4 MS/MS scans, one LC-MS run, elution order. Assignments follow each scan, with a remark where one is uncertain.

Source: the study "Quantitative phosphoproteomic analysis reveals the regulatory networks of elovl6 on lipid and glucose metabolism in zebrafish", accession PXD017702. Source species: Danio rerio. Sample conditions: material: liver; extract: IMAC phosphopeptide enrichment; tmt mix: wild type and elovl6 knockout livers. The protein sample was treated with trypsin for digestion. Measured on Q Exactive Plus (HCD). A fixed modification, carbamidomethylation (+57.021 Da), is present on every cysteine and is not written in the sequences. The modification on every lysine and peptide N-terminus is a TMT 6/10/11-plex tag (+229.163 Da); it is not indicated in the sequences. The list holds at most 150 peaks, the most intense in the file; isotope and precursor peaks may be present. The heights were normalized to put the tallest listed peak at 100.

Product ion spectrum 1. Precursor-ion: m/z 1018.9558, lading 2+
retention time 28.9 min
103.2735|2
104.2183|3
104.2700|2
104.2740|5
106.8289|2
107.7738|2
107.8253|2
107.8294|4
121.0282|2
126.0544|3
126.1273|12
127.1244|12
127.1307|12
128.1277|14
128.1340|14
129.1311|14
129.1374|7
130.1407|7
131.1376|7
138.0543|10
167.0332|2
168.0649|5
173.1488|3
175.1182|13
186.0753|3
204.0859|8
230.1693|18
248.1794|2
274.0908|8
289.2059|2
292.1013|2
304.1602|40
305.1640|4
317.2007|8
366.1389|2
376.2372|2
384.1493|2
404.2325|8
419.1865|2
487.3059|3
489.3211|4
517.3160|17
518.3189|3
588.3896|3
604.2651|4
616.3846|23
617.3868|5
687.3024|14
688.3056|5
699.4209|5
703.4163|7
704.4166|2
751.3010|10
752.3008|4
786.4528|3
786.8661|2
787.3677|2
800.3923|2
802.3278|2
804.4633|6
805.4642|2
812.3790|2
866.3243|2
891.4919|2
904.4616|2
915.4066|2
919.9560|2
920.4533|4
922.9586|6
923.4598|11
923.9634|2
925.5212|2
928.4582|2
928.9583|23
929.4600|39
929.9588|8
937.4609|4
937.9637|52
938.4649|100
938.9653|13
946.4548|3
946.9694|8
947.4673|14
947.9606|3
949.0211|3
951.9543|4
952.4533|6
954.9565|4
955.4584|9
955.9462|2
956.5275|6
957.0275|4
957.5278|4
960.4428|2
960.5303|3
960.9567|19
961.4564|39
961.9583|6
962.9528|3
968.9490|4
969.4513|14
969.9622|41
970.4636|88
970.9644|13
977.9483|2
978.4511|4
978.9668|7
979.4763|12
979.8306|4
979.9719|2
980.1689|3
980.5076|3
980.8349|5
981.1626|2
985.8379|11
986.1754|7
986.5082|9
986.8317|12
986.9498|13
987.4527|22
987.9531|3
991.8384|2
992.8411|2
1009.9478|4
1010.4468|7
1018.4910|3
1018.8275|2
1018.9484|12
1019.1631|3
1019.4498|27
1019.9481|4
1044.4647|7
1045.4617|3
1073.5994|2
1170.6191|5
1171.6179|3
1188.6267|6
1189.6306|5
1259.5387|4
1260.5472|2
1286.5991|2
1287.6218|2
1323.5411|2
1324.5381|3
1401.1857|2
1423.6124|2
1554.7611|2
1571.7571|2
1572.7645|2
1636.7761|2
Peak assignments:
ion	m/z
tag reporter	126.1273
tag reporter	127.1244
tag reporter	127.1307
tag reporter	128.1277
tag reporter	128.1340
tag reporter	129.1311
tag reporter	129.1374
tag reporter	130.1407
tag reporter	131.1376
y1	175.1182
tag ion	230.1693
a1	289.2059
y2	304.1602
y2 M+1	305.1640
b1	317.2007
a2	376.2372
b2	404.2325
y3	419.1865
a3	489.3211
b3	517.3160
b3 M+1	518.3189
a4	588.3896
y5	604.2651
b4	616.3846
b4 M+1	617.3868
y6-CH4SO	687.3024
y6-CH4SO M+1	688.3056
b5	703.4163
b5 M+1	704.4166
y6	751.3010
y6 M+1	752.3008
b6-H2O	786.4528
y7-CH4SO	802.3278
b6	804.4633
b6 M+1	805.4642
y7	866.3243
b7	891.4919
y8-CH4SO	915.4066
precursor-H3PO4^2	969.9622
precursor-H3PO4^2 M+1	970.4636
precursor-H3PO4^2 M+2	970.9644
precursor-CH4SO^2	986.9498
precursor-CH4SO^2 M+1	987.4527
precursor-CH4SO^2 M+2	987.9531
precursor-H2O^2	1009.9478
precursor-NH3^2	1010.4468
precursor^2	1018.9484
precursor^2 M+1	1019.4498
precursor^2 M+2	1019.9481
b9-H3PO4	1073.5994
b10-H3PO4	1188.6267
b10-H3PO4 M+1	1189.6306
b10	1286.5991
y12-H3PO4	1323.5411
y12-H3PO4 M+1	1324.5381
Rank 1: SSLVSTSS[+79.9663]LDM[+15.9949]GQDER
Confidence: 90%
Other possibilities: SSLVSTS[+79.9663]SLDM[+15.9949]GQDER [5%]
The site of the modification is ambiguous.

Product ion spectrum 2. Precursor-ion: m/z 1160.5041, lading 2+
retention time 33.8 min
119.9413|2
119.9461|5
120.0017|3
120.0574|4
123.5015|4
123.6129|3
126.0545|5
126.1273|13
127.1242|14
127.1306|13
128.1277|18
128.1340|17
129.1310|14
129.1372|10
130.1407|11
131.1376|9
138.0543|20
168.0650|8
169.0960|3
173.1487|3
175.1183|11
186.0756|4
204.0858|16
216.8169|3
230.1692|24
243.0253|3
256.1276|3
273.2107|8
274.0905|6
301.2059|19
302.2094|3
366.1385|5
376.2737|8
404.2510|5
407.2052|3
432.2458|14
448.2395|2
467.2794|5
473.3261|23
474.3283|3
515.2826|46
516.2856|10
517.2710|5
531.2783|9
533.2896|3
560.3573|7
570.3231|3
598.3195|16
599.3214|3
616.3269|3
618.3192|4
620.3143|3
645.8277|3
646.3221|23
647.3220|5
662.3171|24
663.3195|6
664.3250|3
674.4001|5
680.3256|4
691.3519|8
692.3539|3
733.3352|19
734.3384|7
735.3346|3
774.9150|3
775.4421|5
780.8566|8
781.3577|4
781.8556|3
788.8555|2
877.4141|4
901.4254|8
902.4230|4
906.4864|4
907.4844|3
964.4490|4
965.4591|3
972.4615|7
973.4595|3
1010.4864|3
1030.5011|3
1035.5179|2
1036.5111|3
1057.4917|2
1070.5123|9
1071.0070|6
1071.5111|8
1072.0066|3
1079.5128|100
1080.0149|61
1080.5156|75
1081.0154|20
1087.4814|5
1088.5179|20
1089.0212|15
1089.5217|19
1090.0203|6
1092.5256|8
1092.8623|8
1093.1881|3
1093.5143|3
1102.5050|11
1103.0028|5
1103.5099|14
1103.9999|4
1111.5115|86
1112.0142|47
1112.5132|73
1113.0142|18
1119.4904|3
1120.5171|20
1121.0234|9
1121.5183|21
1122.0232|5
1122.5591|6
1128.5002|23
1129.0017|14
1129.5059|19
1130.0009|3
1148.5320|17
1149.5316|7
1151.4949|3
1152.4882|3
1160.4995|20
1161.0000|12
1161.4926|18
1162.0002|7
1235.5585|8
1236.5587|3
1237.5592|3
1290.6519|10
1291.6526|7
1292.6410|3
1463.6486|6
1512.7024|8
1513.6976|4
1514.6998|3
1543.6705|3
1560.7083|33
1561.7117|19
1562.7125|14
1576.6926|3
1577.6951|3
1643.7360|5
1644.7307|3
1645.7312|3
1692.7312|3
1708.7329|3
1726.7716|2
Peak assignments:
ion	m/z
tag reporter	126.1273
tag reporter	127.1242
tag reporter	127.1306
tag reporter	128.1277
tag reporter	128.1340
tag reporter	129.1310
tag reporter	129.1372
tag reporter	130.1407
tag reporter	131.1376
y1	175.1183
tag ion	230.1692
a1	273.2107
b1	301.2059
b1 M+1	302.2094
a2	404.2510
y3	407.2052
b2	432.2458
b3-H3PO4	515.2826
b3-H3PO4 M+1	516.2856
y6	620.3143
b4-H3PO4	662.3171
b4-H3PO4 M+1	663.3195
b4-H3PO4 M+2	664.3250
y7	691.3519
y7 M+1	692.3539
y16^2	780.8566
y16^2 M+1	781.3577
y16^2 M+2	781.8556
y9	877.4141
y10	964.4490
y10 M+1	965.4591
precursor-H3PO4^2	1111.5115
precursor-H3PO4^2 M+1	1112.0142
precursor-H3PO4^2 M+2	1112.5132
precursor-H3PO4^2 M+3	1113.0142
precursor-CH4SO^2	1128.5002
precursor-CH4SO^2 M+1	1129.0017
precursor-CH4SO^2 M+2	1129.5059
precursor-CH4SO^2 M+3	1130.0009
y12	1148.5320
y12 M+1	1149.5316
precursor-H2O^2	1151.4949
precursor^2	1160.4995
precursor^2 M+1	1161.0000
precursor^2 M+2	1161.4926
precursor^2 M+3	1162.0002
y13	1235.5585
y13 M+1	1236.5587
y13 M+2	1237.5592
y15	1463.6486
y16-NH3	1543.6705
y16	1560.7083
y16 M+1	1561.7117
y16 M+2	1562.7125
y17-CH4SO	1643.7360
y17-CH4SO M+1	1644.7307
y17-CH4SO M+2	1645.7312
Rank 1: AMT[+79.9663]M[+15.9949]PPMSPSSGEAGGVTMR
Confidence: 65%
Other possibilities: AM[+15.9949]T[+79.9663]MPPMSPSSGEAGGVTMR [35%]
The site of the modification is ambiguous.

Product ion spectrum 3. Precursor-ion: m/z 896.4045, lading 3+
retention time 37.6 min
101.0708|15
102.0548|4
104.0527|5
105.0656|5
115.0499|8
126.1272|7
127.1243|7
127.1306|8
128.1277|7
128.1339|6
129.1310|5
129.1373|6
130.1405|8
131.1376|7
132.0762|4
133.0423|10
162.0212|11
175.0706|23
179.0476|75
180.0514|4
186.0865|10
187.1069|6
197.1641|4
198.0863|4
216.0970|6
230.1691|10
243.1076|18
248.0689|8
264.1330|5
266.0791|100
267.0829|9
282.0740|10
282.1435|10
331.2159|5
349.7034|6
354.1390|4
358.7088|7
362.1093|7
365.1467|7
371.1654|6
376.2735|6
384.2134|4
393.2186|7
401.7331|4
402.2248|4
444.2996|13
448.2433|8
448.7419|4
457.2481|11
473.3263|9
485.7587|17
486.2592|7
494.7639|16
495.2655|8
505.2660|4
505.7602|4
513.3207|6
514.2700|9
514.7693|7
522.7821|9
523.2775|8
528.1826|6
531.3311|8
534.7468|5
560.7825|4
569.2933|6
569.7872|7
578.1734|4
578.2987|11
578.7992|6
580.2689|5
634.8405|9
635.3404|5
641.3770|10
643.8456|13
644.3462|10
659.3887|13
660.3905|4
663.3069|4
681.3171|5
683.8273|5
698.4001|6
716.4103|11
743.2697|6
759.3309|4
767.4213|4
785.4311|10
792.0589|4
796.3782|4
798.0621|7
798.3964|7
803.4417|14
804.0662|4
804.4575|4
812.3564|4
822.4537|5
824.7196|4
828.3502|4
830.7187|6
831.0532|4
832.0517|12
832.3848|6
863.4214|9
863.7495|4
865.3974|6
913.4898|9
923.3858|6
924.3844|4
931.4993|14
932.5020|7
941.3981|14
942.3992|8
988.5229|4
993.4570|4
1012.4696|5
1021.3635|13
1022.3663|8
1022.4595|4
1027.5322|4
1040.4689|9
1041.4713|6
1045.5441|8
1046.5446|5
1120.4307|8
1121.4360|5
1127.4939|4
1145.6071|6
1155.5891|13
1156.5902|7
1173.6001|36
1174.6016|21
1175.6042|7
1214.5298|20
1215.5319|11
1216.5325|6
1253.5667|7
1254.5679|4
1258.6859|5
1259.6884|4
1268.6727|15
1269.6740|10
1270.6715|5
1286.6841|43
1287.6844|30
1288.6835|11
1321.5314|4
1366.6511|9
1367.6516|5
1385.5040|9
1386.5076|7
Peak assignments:
ion	m/z
Imm-Q	101.0708
Imm-E	102.0548
Imm-M	104.0527
GG internal	115.0499
tag reporter	126.1272
tag reporter	127.1243
tag reporter	127.1306
tag reporter	128.1277
tag reporter	128.1339
tag reporter	129.1310
tag reporter	129.1373
tag reporter	130.1405
tag reporter	131.1376
Imm-C(cam)	133.0423
y1	179.0476
y1 M+1	180.0514
QG internal	186.0865
VS internal	187.1069
SQ-H2O internal	198.0863
SQ internal	216.0970
tag ion	230.1691
QGG internal	243.1076
y2-H2O	248.0689
y2	266.0791
y2 M+1	267.0829
b1	331.2159
PPS[+79.9663] internal	362.1093
y3	365.1467
QGGQ internal	371.1654
b2	444.2996
b3-H2O	513.3207
b3	531.3311
b4-H2O	641.3770
b4	659.3887
b4 M+1	660.3905
b5-H2O	698.4001
b5	716.4103
b6-H2O	785.4311
b6	803.4417
b7-H2O	913.4898
b7	931.4993
b7 M+1	932.5020
b8	988.5229
b9-H2O	1027.5322
b9	1045.5441
b9 M+1	1046.5446
a10	1145.6071
b10-H2O	1155.5891
b10-H2O M+1	1156.5902
b10	1173.6001
b10 M+1	1174.6016
b10 M+2	1175.6042
a11	1258.6859
a11 M+1	1259.6884
b11-H2O	1268.6727
b11-H2O M+1	1269.6740
b11-H2O M+2	1270.6715
b11	1286.6841
b11 M+1	1287.6844
b11 M+2	1288.6835
Rank 1: TLSQGSQGGQLPPS[+79.9663]PSNTM[+15.9949]EVSC
Confidence: 75%
Other possibilities: TLSQGSQGGQLPPSPS[+79.9663]NTM[+15.9949]EVSC [15%]; TLSQGSQGGQLPPSPSNT[+79.9663]M[+15.9949]EVSC [5%]
The site of the modification is ambiguous.

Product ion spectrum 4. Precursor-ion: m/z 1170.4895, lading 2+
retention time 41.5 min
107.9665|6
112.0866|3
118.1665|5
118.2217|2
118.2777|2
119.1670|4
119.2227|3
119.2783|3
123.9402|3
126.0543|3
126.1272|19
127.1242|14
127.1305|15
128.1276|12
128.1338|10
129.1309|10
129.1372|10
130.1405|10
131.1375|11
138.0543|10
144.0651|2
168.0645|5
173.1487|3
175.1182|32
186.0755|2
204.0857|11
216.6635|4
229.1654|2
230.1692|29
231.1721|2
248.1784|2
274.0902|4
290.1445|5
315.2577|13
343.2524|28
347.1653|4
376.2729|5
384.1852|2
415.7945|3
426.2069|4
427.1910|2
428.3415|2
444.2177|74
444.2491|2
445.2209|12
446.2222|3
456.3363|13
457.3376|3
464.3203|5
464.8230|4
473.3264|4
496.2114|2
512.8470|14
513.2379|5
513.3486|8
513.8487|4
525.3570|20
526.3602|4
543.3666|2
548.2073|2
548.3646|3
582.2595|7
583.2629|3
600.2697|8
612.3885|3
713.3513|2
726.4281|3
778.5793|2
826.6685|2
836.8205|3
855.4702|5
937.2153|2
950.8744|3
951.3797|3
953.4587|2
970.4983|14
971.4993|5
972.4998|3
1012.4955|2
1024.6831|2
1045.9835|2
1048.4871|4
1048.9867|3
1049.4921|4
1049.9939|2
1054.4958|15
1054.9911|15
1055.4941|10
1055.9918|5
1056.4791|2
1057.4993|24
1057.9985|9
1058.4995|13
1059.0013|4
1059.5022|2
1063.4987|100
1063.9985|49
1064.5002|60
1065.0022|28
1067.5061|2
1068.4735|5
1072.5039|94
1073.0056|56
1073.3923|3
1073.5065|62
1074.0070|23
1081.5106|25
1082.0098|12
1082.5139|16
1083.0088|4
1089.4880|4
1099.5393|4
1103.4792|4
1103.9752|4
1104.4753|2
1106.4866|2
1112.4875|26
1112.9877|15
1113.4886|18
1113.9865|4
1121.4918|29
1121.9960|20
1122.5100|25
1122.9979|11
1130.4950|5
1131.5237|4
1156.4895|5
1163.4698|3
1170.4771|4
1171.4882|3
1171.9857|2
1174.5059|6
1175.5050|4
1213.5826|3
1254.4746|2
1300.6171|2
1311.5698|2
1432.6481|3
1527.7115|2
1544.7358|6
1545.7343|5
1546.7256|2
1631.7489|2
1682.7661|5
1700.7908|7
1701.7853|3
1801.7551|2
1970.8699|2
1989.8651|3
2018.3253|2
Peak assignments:
ion	m/z
Imm-R-NH3	112.0866
tag reporter	126.1272
tag reporter	127.1242
tag reporter	127.1305
tag reporter	128.1276
tag reporter	128.1338
tag reporter	129.1309
tag reporter	129.1372
tag reporter	130.1405
tag reporter	131.1375
y1	175.1182
tag ion	230.1692
tag ion M+1	231.1721
y2	290.1445
a1	315.2577
b1	343.2524
y3	347.1653
y4-H2O	426.2069
y4-NH3	427.1910
a2	428.3415
y4	444.2177
y4 M+1	445.2209
y4 M+2	446.2222
b2	456.3363
b2 M+1	457.3376
y5-H3PO4	513.2379
b3-H2O	525.3570
b3-H2O M+1	526.3602
b3	543.3666
y6-H3PO4	600.2697
b4-H3PO4	612.3885
y7-H3PO4	713.3513
b5-H3PO4	726.4281
b6-H3PO4	855.4702
b7-H3PO4	970.4983
b7-H3PO4 M+1	971.4993
b7-H3PO4 M+2	972.4998
b7	1068.4735
b8-H3PO4	1099.5393
precursor-H3PO4^2	1121.4918
precursor-H3PO4^2 M+1	1121.9960
precursor^2	1170.4771
y11-H3PO4	1174.5059
y11-H3PO4 M+1	1175.5050
b9-H3PO4	1213.5826
y11-H2O	1254.4746
b10-H3PO4	1300.6171
b9	1311.5698
b12-H3PO4	1544.7358
b12-H3PO4 M+1	1545.7343
b12-H3PO4 M+2	1546.7256
Rank 1: LLSS[+79.9663]NEDENSMLSS[+79.9663]PGDR
Confidence: 75%
Other possibilities: LLS[+79.9663]SNEDENSMLSS[+79.9663]PGDR [20%]
The site of the modification is ambiguous.